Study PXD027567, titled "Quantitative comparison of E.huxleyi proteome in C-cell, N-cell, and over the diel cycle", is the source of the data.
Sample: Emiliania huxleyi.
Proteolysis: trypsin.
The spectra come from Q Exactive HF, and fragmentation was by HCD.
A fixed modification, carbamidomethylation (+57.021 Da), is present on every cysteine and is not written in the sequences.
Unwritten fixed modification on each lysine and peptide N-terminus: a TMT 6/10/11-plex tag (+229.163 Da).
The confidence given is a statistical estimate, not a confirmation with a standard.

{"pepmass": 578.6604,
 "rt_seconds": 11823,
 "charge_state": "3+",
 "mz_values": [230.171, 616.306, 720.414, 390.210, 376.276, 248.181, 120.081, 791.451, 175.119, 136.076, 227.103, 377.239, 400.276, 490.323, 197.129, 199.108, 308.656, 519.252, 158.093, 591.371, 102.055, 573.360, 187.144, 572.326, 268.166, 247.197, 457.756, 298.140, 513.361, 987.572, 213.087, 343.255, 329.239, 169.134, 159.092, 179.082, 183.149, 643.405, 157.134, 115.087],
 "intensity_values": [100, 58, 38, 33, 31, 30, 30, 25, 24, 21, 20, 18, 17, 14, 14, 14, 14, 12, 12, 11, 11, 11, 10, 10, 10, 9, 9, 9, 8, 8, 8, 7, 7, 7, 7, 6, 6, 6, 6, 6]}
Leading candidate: FITEALTLPEASGR
Confidence in the match: 0.99
Modified residues: only the fixed ones; Precursor error: +1.8 ppm; Intensity explained: 66%; Protein match: NAD(P)-binding domain-containing protein (EMIHUDRAFT_433662, R1DSY9); Taxon: Emiliania huxleyi; Measured neutral mass: 1732.959 Da; Order not shown by the fragments: L6-L8, A11-G13
Fragment matches: E immonium (102.06), F immonium (120.08), y1-NH3 (158.09), y1 (175.12), int(PE-CO) (199.11), int(PE) (227.10), cleaved tag (230.17), int(PEA) (298.14), y6++ (308.66), b1 (377.24), y4 (390.21), b2 (490.32), y5 (519.25), b3-H2O (573.36), b3 (591.37), y6 (616.31), b4 (720.41), b5 (791.45), b7-H2O (987.57)